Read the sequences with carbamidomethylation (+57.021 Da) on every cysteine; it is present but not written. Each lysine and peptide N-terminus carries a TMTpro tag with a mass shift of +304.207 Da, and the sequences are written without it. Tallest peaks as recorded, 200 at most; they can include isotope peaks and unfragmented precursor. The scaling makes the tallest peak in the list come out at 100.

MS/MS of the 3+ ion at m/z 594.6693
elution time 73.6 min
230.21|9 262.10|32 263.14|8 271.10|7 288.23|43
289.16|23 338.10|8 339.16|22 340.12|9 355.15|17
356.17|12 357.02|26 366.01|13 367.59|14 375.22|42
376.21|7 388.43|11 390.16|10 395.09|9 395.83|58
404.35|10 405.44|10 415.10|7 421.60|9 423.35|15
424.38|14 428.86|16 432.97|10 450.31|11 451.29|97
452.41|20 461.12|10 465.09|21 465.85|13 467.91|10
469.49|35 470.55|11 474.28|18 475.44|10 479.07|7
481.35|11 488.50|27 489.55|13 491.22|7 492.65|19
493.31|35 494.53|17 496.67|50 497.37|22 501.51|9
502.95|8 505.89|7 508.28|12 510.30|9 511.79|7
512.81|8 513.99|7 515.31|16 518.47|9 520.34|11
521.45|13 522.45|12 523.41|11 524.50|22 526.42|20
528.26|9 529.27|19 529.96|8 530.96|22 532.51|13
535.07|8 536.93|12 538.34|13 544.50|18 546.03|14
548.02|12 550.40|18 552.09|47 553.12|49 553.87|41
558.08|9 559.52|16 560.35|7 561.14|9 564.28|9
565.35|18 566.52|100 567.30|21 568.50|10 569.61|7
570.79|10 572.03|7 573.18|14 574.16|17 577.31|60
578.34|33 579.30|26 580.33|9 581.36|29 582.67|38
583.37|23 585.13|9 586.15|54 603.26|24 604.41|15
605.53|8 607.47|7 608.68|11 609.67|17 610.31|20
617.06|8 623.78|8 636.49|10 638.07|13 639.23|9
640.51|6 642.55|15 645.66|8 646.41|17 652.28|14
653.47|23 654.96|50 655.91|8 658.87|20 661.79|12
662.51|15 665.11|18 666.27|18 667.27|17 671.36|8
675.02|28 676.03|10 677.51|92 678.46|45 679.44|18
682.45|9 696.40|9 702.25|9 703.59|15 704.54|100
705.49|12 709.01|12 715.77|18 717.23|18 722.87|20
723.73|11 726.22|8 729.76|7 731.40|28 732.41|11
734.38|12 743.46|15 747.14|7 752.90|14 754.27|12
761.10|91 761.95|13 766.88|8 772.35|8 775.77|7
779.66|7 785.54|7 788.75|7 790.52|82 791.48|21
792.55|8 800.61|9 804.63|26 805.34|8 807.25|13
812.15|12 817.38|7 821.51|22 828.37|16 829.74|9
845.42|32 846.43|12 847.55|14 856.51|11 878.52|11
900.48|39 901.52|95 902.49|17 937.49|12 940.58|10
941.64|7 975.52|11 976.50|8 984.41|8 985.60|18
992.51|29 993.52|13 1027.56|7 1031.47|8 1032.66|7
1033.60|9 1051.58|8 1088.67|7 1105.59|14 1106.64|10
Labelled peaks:
262.10: y2
375.22: y3
474.28: y4
731.40: y6
845.42: y7
423.35: y7++
992.51: y8
496.67: y8++
1105.59: y9
553.12: y9++
677.51: b3
790.52: b4
937.49: b5
1051.58: b6
526.42: b6++
654.96: b8++
704.54: b9++
761.10: b10++
804.63: b11++
376.21: y3 isotope
678.46: b3 isotope
732.41: y6 isotope
791.48: b4 isotope
846.43: y7 isotope
993.52: y8 isotope
1106.64: y9 isotope
Putative IDs:
#1 CLVIFNQEVISR, 99%
Modified residues: only the fixed ones
Precursor error: +1.7 ppm
Share of listed intensity explained: 25%
Backbone bonds with an ion: 8 of 11
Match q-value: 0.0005
Protein: Paired amphipathic helix protein Sin3a (SIN3A, Q96ST3)
Measured neutral mass: 1780.986 Da

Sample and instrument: Material from Homo sapiens was analysed. Sample conditions: material: retina (macular punch inferior to fovea); mixed in multiplex: post-mortem interval 12 h and 18 h, 7 donors; fraction: high pH fraction 30% acetonitrile. The peptides come from proteins digested with trypsin. Fragmentation: CID; instrument: Orbitrap Eclipse. The fragment scans are low resolution (about ±0.5 m/z).